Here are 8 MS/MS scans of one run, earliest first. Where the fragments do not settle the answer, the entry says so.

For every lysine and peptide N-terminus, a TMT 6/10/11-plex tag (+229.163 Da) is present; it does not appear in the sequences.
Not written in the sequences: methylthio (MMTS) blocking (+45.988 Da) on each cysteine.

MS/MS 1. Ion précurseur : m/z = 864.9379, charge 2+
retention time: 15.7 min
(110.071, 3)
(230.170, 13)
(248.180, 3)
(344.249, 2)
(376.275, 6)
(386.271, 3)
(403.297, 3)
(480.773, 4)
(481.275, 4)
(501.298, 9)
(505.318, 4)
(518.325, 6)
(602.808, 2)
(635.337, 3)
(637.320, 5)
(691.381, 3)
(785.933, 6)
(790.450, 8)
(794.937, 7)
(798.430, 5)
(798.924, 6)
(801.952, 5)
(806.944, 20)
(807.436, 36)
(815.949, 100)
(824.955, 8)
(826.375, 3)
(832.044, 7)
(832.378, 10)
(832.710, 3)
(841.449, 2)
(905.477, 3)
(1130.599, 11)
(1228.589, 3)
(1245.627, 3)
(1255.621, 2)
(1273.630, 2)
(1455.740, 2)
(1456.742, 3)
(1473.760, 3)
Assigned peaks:
| m/z | ion |
|---|---|
| 376.28 | y1 +K |
| 505.32 | y2 +E |
| 691.38 | y4 +GE |
| 790.45 | y5 +V |
| 905.48 | y6 +D |
| 386.27 | b1 +R |
| 501.30 | b2 +D |
| 1130.60 | y8-H3PO4 |
| 1245.63 | y9-H3PO4 |
| 841.45 | b5-H3PO4 |
| 1255.62 | b9-H3PO4 |
| 815.95 | precursor-H3PO4++ |
| 230.17 | whole tag |
Sequence: RDS(ph)RDVGEEK - 99%

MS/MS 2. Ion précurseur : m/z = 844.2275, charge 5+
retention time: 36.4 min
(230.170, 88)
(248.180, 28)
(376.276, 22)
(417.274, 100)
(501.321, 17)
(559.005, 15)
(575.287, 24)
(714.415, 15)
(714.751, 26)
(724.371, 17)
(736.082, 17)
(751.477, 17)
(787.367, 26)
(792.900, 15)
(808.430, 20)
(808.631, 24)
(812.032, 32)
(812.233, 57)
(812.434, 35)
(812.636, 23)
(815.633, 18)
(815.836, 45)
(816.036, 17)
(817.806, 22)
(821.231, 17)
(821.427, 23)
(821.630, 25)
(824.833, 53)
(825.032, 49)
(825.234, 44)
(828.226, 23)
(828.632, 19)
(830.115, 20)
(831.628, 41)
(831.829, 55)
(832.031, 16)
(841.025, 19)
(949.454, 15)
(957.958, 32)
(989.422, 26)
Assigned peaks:
| m/z | ion |
|---|---|
| 376.28 | y1 +K |
| 417.27 | y5++ |
| 751.48 | y9++ |
| 501.32 | y9+++ |
| 575.29 | b3 +SEE |
| 787.37 | b5 +PD |
| 989.42 | b7 +SD |
| 724.37 | b9++ +TK |
| 792.90 | b10++ +H |
| 957.96 | b14-H3PO4++ |
| 230.17 | whole tag |
Sequence: SEEPDSDTKHSSSS(ph)PVSGTM(ox)DKPVDLSTRK - 55%; else SEEPDSDTKHSS(ph)SSPVSGTM(ox)DKPVDLSTRK - 10%; else SEEPDSDTKHSSS(ph)SPVSGTM(ox)DKPVDLSTRK - 10%; else SEEPDSDTKHS(ph)SSSPVSGTM(ox)DKPVDLSTRK - 5%; else anything else - 20%
These differ only in where the modification sits.

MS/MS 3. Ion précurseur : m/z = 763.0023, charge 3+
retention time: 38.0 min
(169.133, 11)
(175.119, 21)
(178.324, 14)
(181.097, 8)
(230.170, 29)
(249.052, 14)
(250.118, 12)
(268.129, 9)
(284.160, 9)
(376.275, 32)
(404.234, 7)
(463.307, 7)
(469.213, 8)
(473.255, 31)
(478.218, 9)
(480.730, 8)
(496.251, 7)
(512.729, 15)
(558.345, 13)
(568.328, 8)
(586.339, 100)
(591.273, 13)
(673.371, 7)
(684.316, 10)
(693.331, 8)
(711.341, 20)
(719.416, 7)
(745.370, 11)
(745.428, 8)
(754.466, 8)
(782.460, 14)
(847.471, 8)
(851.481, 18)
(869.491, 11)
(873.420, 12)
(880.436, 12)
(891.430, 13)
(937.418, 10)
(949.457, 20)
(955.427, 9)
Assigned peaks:
| m/z | ion |
|---|---|
| 175.12 | y1 +R |
| 496.25 | y4 +YAS |
| 711.34 | y6 +SQ |
| 955.43 | y8 +PM(ox) |
| 478.22 | y8++ |
| 404.23 | b2 +SS |
| 684.32 | b4 +S(ph)L |
| 880.44 | b6 +PV |
| 693.33 | y6-H2O |
| 891.43 | y8-CH4SO |
| 937.42 | y8-H2O |
| 469.21 | y8-H2O++ |
| 512.73 | y9-H3PO4++ |
| 473.26 | b3-H3PO4 |
| 586.34 | b4-H3PO4 |
| 782.46 | b6-H3PO4 |
| 869.49 | b7-H3PO4 |
| 949.46 | b7-H2O |
| 284.16 | int. PVS |
| 230.17 | whole tag |
Sequence: SSS(ph)LPVSPTS(ph)PM(ox)SQYASR - 85%; else anything else - 15%

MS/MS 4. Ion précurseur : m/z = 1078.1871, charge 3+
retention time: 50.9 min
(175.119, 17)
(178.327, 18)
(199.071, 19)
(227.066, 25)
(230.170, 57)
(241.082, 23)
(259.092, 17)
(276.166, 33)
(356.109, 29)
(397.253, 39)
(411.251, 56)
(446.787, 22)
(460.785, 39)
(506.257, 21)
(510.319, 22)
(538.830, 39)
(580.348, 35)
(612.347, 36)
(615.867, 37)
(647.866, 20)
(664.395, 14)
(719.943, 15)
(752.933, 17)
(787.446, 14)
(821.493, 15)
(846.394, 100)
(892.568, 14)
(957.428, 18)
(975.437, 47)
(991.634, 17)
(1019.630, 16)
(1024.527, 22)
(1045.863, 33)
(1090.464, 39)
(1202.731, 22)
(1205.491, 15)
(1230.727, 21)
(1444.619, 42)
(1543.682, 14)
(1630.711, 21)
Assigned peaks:
| m/z | ion |
|---|---|
| 175.12 | y1 +R |
| 276.17 | y2 +T |
| 506.26 | y4 +TE |
| 846.39 | y8 |
| 975.44 | y9 +E |
| 1090.46 | y10 +D |
| 1205.49 | y11 +D |
| 821.49 | b5 |
| 411.25 | b5++ |
| 460.79 | b6++ +V |
| 1019.63 | b7 +V |
| 510.32 | b7++ |
| 538.83 | b8++ +G |
| 612.35 | b9++ +M(ox) |
| 647.87 | b10++ +A |
| 752.93 | b12++ +PL |
| 957.43 | y9-H2O |
| 1444.62 | y14-H3PO4 |
| 1543.68 | y15-H3PO4 |
| 1630.71 | y16-H3PO4 |
| 1230.73 | b10-CH4SO |
| 787.45 | b13-H2O++ |
| 991.63 | a7 |
| 230.17 | whole tag |
Sequence: RLGQHVVGM(ox)APLSVGS(ph)LDDEPGGETETR - 85%; else RLGQHVVGM(ox)APLS(ph)VGSLDDEPGGETETR - 15%
These differ only in where the modification sits.

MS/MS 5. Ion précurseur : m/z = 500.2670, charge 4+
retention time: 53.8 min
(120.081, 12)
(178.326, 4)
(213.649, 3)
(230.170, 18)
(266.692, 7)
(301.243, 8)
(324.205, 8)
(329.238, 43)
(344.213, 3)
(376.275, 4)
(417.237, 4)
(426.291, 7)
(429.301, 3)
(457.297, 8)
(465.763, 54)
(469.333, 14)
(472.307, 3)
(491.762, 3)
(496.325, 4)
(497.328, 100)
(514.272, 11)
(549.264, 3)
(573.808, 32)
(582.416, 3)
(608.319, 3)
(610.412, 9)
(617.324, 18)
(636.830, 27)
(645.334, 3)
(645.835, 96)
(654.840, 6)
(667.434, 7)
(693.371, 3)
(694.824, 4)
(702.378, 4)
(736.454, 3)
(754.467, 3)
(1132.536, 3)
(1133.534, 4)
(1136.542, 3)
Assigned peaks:
| m/z | ion |
|---|---|
| 376.28 | y1 +K |
| 266.69 | y2++ +R |
| 324.21 | y3++ +D |
| 417.24 | y5++ +GE |
| 465.76 | y6++ +P |
| 549.26 | y7++ +S(ph) |
| 694.82 | y10++ +GSF |
| 329.24 | b1 +V |
| 426.29 | b2 +P |
| 497.33 | b3 +A |
| 610.41 | b4 +I |
| 667.43 | b5 +G |
| 754.47 | b6 +S |
| 573.81 | y8-H3PO4++ |
| 617.32 | y9-H3PO4++ |
| 645.84 | y10-H3PO4++ |
| 702.38 | y11-H3PO4++ |
| 736.45 | b6-H2O |
| 301.24 | a1 |
| 469.33 | a3 |
| 582.42 | a4 |
| 120.08 | immonium F |
| 230.17 | whole tag |
Sequence: VPAIGSFS(ph)PGEDRK - 99%

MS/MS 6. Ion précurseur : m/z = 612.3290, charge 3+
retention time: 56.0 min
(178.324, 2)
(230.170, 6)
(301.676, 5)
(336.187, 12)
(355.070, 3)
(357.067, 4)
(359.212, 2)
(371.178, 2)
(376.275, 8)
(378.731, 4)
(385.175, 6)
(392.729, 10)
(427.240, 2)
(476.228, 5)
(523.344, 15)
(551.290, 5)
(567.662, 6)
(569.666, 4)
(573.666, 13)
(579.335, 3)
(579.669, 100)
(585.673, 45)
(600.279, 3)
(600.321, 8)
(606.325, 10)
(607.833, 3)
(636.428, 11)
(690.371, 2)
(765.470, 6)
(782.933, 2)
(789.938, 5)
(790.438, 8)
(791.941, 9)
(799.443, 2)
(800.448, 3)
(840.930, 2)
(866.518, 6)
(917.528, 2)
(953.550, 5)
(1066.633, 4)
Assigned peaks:
| m/z | ion |
|---|---|
| 376.28 | y1 +K |
| 523.34 | y2 +F |
| 636.43 | y3 +L |
| 765.47 | y4 +E |
| 866.52 | y5 +T |
| 953.55 | y6 +S |
| 1066.63 | y7 +L |
| 359.21 | b1 +E |
| 301.68 | b3++ +SR |
| 385.18 | b4++ +S(ph) |
| 600.28 | b8++ |
| 336.19 | b4-H3PO4++ |
| 392.73 | b5-H3PO4++ |
| 476.23 | b6-H2O++ |
| 551.29 | b8-H3PO4++ |
| 607.83 | b9-H3PO4++ |
| 579.67 | precursor-H3PO4+++ |
| 606.33 | precursor-H2O+++ |
| 230.17 | whole tag |
Sequence: ESRS(ph)LSTELFK - 45%; else ESRS(ph)LSTEIFK - 45%
Leucine and isoleucine cannot be told apart here.

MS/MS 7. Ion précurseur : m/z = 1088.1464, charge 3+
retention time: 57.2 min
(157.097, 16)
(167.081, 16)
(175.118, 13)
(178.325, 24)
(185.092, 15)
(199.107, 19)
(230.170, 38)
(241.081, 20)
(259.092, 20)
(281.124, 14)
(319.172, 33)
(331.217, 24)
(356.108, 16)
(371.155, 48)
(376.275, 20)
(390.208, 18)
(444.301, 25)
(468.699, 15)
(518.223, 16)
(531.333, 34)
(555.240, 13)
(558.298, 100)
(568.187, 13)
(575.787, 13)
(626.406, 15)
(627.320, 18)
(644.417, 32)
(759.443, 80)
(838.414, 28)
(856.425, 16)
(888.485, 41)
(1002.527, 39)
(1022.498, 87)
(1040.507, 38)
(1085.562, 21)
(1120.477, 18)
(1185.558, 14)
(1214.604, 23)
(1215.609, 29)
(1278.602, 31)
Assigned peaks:
| m/z | ion |
|---|---|
| 175.12 | y1 +R |
| 319.17 | y3 +GS |
| 390.21 | y4 +A |
| 558.30 | y6 +PA |
| 468.70 | y9++ +PNS(ph) |
| 1120.48 | y11 +PS |
| 331.22 | b1 +T |
| 444.30 | b2 +I |
| 531.33 | b3 +S |
| 644.42 | b4 +I |
| 759.44 | b5 +D |
| 888.49 | b6 +E |
| 1002.53 | b7 +N |
| 1278.60 | b9 +M(ox)E |
| 627.32 | y7-H3PO4 |
| 838.41 | y9-H3PO4 |
| 1022.50 | y11-H3PO4 |
| 1185.56 | y12-H3PO4 |
| 626.41 | b4-H2O |
| 1085.56 | b8-CH4SO |
| 1214.60 | b9-CH4SO |
| 157.10 | int. PS-CO |
| 167.08 | int. PS-H2O |
| 185.09 | int. PS |
| 199.11 | int. PT |
| 371.16 | int. PTGD |
| 518.22 | int. PTGDF |
| 555.24 | int. PSPTGD |
| 230.17 | whole tag |
| 1215.61 | b9-CH4SO iso1 |
Sequence: TISIDENM(ox)EPSPTGDFYPSPNS(ph)PAAGSR - 85%; else TISIDENM(ox)EPSPTGDFYPS(ph)PNSPAAGSR - 5%
These differ only in where the modification sits.

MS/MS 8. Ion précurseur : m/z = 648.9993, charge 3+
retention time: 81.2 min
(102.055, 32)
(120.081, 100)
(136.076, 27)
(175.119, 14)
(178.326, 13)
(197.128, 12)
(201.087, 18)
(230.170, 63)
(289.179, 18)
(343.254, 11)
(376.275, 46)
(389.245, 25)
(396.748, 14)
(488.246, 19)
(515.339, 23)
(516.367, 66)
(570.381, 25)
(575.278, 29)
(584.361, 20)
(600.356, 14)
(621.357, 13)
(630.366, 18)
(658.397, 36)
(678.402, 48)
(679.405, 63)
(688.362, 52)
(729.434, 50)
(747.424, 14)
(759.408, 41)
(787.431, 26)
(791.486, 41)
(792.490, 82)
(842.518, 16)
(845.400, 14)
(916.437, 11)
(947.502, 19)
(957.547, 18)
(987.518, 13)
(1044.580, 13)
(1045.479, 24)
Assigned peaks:
| m/z | ion |
|---|---|
| 175.12 | y1 +R |
| 488.25 | y4 +PSE |
| 575.28 | y5 +S |
| 688.36 | y6 +I |
| 787.43 | y7 +V |
| 845.40 | b5 |
| 916.44 | b6 +A |
| 1045.48 | b7 +E |
| 584.36 | b4-H3PO4 |
| 747.42 | b5-H3PO4 |
| 947.50 | b7-H3PO4 |
| 102.06 | immonium E |
| 136.08 | immonium Y |
| 230.17 | whole tag |
Sequence: TIS(ph)AYAELVISPSER - 90%

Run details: organism=Mus musculus. The study asks how the natural compound Corylin delays aging in mice, using proteome, phosphoproteome and lysine acetylome profiling of quadriceps, kidney and liver from male and female mice. Young, aged, and aged Corylin-treated mice are compared, with samples multiplexed by TMT 10-plex labeling alongside a pooled reference channel. These runs are the phosphoproteome part. Sample details: strain: C57BL/6J; material: quadriceps muscle; extract: TiO2 phosphopeptide enrichment (acetyl-lysine flow-through); sex: female; mixed groups: young, aged, aged + Corylin, pooled reference. The sample was digested using trypsin. MS instrument: Orbitrap Fusion Lumos.